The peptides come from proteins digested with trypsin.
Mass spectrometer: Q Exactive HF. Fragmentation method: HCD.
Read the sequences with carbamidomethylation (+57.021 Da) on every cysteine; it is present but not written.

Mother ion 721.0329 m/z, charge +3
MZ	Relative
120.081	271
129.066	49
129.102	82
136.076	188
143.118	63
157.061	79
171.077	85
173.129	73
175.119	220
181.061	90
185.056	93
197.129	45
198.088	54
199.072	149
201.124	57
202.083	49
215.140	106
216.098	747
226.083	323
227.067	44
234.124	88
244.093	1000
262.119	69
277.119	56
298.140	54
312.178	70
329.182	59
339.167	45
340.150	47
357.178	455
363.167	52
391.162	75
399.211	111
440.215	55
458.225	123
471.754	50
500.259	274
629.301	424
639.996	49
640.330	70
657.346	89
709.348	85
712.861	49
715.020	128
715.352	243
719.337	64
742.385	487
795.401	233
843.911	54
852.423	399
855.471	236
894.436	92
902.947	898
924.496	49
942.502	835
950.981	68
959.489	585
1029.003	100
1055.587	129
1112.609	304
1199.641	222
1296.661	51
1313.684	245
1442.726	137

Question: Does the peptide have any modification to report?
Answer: No, there is none to report.

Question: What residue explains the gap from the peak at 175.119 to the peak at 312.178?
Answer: That is a gap of 137.059, so it matches histidine (H) (residue mass 137.059).

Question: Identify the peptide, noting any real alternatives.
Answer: NELTNFENSGISLLETSHR
Posterior probability: 0.99
Other candidates: none in contention

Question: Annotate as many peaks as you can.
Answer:
y1	175.119
y2	312.178
y3	399.211
y4	500.259
y5	629.301
y6	742.385
y7	855.471
y8	942.502
y8(2+)	471.754
y9	1055.587
y10	1112.609
y11	1199.641
y12	1313.684
y12(2+)	657.346
y13	1442.726
y14(2+)	795.401
y15(2+)	852.423
y16(2+)	902.947
y17(2+)	959.489
y17(3+)	639.996
b2	244.093
b3	357.178
b4	458.225
b6	719.337
y8-18	924.496
y12-17	1296.661
y13-18(2+)	712.861
y15-17(2+)	843.911
y16-17(2+)	894.436
y17-17(2+)	950.981
b2-18	226.083
b2-17	227.067
b3-18	339.167
b3-17	340.150
b4-18	440.215
a2	216.098
a3	329.182
p-18(3+)	715.020
p-17(3+)	715.352
int IS-28	173.129
int LT-18	197.129
int IS	201.124
int NS	202.083
int LT	215.140
int NF-28	234.124
int NF	262.119
int FE	277.119
int TNF	363.167
int NFE	391.162
Imm-F	120.081
y17(3+) 13C	640.330